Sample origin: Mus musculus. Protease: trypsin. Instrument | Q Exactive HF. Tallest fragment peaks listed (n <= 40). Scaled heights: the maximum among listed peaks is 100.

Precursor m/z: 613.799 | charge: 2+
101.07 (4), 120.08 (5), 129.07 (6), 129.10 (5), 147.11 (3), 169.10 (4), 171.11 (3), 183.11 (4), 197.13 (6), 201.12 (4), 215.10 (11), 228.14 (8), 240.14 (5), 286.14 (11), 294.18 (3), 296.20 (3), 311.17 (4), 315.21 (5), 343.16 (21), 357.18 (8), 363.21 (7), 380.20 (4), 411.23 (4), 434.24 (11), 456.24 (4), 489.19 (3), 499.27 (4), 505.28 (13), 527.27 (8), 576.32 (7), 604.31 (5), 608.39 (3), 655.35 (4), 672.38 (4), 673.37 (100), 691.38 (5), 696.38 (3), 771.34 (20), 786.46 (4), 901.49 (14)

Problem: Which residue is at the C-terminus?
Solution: Residue: lysine (K).

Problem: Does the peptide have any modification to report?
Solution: Yes, phosphorylation on S10.

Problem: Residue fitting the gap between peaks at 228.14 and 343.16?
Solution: The observed gap, 115.02, agrees with the residue mass of aspartate (D), 115.03.

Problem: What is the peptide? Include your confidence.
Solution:
  GAVDIPAAAS[Phospho]FK (prob. 0.99)

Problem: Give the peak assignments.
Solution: a2 101.07, imm. F 120.08, b2 129.07, y1-H2O 129.10, y1 147.11, internal PA 169.10, internal AV 171.11, internal VD 215.10, b3 228.14, internal PAA 240.14, internal AVD 286.14, y2 294.18, internal PAAA 311.17, b4 343.16, y3-H3PO4 363.21, y4-H3PO4 434.24, y5-H3PO4 505.28, y6-H3PO4 576.32, y7-H3PO4 673.37, y7 771.34, y8-H3PO4 786.46, y9-H3PO4 901.49

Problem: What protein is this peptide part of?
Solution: Bifunctional purine biosynthesis protein ATIC (Atic, Q9CWJ9), residues 255 to 266.

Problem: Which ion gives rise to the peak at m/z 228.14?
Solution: The signal at m/z 228.14 corresponds to b3, namely the first 3 residues (GAV), charge 1+.